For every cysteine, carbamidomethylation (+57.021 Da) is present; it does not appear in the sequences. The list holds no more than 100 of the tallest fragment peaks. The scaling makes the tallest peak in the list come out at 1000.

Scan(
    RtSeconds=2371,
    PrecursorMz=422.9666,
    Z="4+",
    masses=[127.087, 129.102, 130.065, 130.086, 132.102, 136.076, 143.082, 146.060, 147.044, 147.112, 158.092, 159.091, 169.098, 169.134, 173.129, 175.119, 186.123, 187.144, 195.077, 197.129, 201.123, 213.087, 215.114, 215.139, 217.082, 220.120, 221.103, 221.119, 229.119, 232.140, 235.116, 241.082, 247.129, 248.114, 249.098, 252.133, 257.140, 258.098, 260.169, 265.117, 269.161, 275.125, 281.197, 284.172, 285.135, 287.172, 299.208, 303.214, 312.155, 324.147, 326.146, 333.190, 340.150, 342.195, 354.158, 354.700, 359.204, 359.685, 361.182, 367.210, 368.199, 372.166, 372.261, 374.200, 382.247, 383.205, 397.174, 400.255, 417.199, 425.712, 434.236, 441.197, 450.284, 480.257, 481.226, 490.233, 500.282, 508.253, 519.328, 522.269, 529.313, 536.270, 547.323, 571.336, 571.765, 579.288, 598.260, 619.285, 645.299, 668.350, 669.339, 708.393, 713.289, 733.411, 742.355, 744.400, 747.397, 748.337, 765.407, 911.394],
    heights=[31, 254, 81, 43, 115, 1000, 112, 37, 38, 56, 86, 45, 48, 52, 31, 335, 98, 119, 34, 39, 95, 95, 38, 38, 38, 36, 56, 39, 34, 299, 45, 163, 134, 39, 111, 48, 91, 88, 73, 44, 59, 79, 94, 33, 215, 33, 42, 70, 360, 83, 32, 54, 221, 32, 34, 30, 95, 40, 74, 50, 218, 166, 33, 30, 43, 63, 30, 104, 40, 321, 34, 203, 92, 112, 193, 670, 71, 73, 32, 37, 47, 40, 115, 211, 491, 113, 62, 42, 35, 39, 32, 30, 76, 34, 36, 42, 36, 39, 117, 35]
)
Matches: {"GKITFYEDRAFQ[+0.9840]GR": "99%"}
Molecular formula: C76H113N21O23
Calculated monoisotopic mass: 1687.8318 Da
Explained intensity: 48%
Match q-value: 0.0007
Ions assigned:
  175.119 y1
  232.140 y2
  361.182 y3
  508.253 y4
  579.288 y5
  368.199 y6 2+
  425.712 y7 2+
  490.233 y8 2+
  571.765 y9 2+
  645.299 y10 2+
  186.123 b2
  299.208 b3
  400.255 b4
  547.323 b5
  158.092 y1-NH3
  215.114 y2-NH3
  359.685 y6-NH3 2+
  417.199 y7-NH3 2+
  481.226 y8-H2O 2+
  169.098 b2-NH3
  281.197 b3-H2O
  382.247 b4-H2O
  529.313 b5-H2O
  372.261 a4
  519.328 a5
  187.144 internal IT-CO
  197.129 internal IT-H2O
  215.139 internal IT
  136.076 imm. Y

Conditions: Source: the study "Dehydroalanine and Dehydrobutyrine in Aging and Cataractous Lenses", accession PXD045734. The biological material was derived from Homo sapiens. Sample conditions: material: lens fiber cells; extract: urea-insoluble fraction; lens region: cortex. Protease for the digest: trypsin. Acquired on Q Exactive with HCD.